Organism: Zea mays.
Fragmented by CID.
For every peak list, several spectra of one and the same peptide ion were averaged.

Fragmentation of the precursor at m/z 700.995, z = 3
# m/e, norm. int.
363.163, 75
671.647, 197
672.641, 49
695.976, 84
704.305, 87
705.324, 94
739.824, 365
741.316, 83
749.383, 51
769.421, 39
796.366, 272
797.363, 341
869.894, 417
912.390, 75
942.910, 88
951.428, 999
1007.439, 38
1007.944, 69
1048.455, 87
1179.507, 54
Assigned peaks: 797.363 [y7] | 1048.455 [y9] | 1179.507 [y10] | 704.305 [y12^2] | 739.824 [y13^2] | 796.366 [y14^2] | 869.894 [y15^2] | 951.428 [y16^2] | 363.163 [b3] | 942.910 [y16-NH3^2]
Match: AQYFLAEVMHNFN(+0.98)GTTEK (prob. 0.90)
Modifications: deamidation on N13 | Monoisotopic mass: 2099.9622 Da | Order taken from the database: A1-Q2, E7-V8, H10-N11, F12-K18